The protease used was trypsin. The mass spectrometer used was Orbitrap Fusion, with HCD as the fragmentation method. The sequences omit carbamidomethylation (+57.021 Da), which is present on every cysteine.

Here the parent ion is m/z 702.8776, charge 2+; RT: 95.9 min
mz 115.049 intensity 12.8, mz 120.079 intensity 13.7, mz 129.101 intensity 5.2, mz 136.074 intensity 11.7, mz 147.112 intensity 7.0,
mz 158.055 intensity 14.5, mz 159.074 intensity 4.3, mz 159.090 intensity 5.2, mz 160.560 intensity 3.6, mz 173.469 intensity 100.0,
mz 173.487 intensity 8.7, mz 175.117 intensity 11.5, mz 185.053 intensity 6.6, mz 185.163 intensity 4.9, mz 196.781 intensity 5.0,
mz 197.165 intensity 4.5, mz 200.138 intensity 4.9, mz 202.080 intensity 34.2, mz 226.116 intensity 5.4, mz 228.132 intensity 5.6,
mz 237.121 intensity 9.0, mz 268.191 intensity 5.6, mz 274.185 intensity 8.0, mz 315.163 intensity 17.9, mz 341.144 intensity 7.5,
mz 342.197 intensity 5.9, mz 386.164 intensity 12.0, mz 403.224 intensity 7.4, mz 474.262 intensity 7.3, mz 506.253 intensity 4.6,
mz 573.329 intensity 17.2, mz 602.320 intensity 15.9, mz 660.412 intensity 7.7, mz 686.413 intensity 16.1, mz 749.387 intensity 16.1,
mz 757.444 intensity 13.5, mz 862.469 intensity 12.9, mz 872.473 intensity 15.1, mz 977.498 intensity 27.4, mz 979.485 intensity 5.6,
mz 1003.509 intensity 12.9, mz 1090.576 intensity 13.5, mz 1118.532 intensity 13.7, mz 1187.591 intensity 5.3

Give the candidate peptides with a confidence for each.
SNLLDLFGQIER
Confidence: 0.99

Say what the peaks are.
ion	m/z
y1	175.117
y5	602.320
y6	749.387
y7	862.469
y8	977.498
y9	1090.576
b2	202.080
b3	315.163
b2-NH3	185.053
int. LLD	342.197
imm. F	120.079

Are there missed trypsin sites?
None present.